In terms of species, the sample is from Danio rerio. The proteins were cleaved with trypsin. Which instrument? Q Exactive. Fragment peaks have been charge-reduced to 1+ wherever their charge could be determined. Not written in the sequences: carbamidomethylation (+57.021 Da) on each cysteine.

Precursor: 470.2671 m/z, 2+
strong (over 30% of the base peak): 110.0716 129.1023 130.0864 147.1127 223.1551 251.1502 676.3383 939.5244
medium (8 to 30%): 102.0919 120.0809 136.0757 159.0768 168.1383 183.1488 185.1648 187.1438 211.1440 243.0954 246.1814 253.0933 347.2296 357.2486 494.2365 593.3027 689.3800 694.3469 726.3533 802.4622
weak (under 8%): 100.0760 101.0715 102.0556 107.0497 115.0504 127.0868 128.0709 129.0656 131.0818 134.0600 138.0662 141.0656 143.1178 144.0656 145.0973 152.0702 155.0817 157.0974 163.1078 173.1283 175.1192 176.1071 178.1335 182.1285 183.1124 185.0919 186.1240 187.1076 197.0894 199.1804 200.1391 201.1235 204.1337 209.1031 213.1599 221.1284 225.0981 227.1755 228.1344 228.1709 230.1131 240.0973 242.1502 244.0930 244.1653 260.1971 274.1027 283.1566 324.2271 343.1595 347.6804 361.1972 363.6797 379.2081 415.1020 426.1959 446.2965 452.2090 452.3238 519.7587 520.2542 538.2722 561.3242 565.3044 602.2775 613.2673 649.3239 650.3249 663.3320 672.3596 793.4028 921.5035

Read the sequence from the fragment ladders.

Given a precursor m/z of 470.2671 and a charge of 2+, the neutral mass equals 938.520 Da.

Take water plus a proton (19.018) as the start and read the y series from the C-terminus:
y1 147.1127: +128.0949 = K
y2 246.1814: +99.0687 = V
y3 347.2296: +101.0482 = T
y4 446.2965: +99.0669 = V
y5 561.3242: +115.0277 = D
y6 689.3800: +128.0558 = Q
y7 802.4622: +113.0822 = L/I
What remains between the final y ion and the whole peptide (MH+)? 137.06 = H

b series | from N-terminus | start H+ (1.007):
b2 251.1502: +250.1429 = maybe H + L/I; order not shown
b3 379.2081: +128.0579 = Q
b4 494.2365: +115.0284 = D
b5 593.3027: +99.0662 = V
b6 694.3469: +101.0442 = T
From the final b ion to the full peptide (MH+, water subtracted): 227.17 = maybe K + V; order not shown

Assigned peptide HLQDVTVK, theoretical mass 938.519 Da. The steps do not tell L from I, so the letters chosen there are not shown by the ladders.

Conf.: high
Fragment ions: imm(Q) (101.0715), imm(H) (110.0716), y1-H2O (129.1023), y1-NH3 (130.0864), y1 (147.1127), int. VT-CO (173.1283), int. VT-H2O (183.1124), int. VT (201.1235), a2 (223.1551), y2-H2O (228.1709), int. LQ (242.1502), int. QD (244.0930), y2 (246.1814), b2 (251.1502), int. QDV (343.1595), y3 (347.2296), b6++ (347.6804), b3-H2O (361.1972), b3 (379.2081), y4 (446.2965), b4 (494.2365), y5 (561.3242), b5 (593.3027), y6-NH3 (672.3596), b6-H2O (676.3383), y6 (689.3800), b6 (694.3469), y7 (802.4622), precursor (939.5244)